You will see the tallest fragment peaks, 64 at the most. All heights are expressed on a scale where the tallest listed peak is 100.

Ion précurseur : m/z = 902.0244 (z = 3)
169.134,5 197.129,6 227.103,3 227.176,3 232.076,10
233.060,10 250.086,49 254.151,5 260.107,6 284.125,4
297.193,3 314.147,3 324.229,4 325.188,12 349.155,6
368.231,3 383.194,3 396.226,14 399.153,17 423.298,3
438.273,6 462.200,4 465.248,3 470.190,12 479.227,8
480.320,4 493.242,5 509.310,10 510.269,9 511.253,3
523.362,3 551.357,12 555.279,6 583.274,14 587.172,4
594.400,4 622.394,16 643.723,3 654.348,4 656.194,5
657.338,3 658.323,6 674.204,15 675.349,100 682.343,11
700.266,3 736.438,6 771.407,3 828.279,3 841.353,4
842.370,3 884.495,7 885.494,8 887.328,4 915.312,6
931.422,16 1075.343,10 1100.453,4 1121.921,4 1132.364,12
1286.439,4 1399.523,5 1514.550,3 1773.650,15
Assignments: 250.086 y2 | 349.155 y3 | 931.422 y9 | 587.172 b4 | 674.204 b5 | 828.279 b7 | 915.312 b8 | 1075.343 b9 | 1132.364 b10 | 1286.439 b12 | 643.723 b12(2+) | 1399.523 b13 | 700.266 b13(2+) | 1514.550 b14 | 1773.650 b16 | 887.328 b16(2+) | 1121.921 b21(2+) | 232.076 y2-H2O | 656.194 b5-H2O | 284.125 int(PEG) | 325.188 int(GPGL) | 383.194 int(PGLD) | 399.153 int(PEGD) | 470.190 int(PEGDA) | 583.274 int(PEGDAL)
Rank 1: HC[Carbamidomethyl]EC[Carbamidomethyl]SPGSC[Carbamidomethyl]GPGLDC[Carbamidomethyl]VPEGDALVC[Carbamidomethyl]A, near certain, 99%
Mods: carbamidomethylation on C2, carbamidomethylation on C4, carbamidomethylation on C9, carbamidomethylation on C15 and carbamidomethylation on C24; Formula: C106H166N32O41S5; Theoretical neutral mass: 2703.0492 Da; Cleavages seen: 13 of 24; Observed mass: 2703.051 Da; Cleavage: one end was not made by the enzyme

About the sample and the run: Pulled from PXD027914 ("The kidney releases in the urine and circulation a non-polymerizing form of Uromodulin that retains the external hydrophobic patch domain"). The origin of the sample is Homo sapiens. Experimental condition: method: Orbitrap Fusion Lumos, chymotrypsin digest, EThcD. Protein digestion was performed with chymotrypsin. The technique used to fragment the peptides was HCD.